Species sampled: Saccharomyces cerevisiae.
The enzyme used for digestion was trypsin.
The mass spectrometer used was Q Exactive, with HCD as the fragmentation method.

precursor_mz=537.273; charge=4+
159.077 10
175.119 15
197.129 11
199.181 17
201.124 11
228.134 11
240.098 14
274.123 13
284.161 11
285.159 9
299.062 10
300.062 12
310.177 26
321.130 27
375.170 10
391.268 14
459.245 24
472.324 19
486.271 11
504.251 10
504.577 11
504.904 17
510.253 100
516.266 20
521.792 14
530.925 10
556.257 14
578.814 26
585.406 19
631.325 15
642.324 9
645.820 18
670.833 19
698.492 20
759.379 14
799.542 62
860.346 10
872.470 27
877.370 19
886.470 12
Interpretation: FKNNEDELNAVIQHLM[+15.9949]SK
Conf.: fairly confident
Modifications: oxidation on M16
Formula: C92H148N26O31S
Monoisotopic mass: 2145.0525 Da
Cleavages seen: 8 of 17
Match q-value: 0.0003
From protein: ATP-dependent RNA helicase MAK5 (MAK5, P38112)
Residues: 400-417
Taxon: Saccharomyces cerevisiae
Residues whose order the peaks leave open: F1-N4, E5-E7, H14-K18
Peaks accounted for:
y7	872.470
y10^2+	578.814
b7	877.370
y5	631.325
y6	759.379
y9^2+	521.792
y8^2+	486.271
b4	504.251
b7-NH3	860.346
Probable second peptide in the scan: LC[+57.0215]TLLIAIR (2+), giving y1 175.119, b2 274.123, b3 375.170, y4 472.324, y5 585.406, y6 698.492, y7 799.542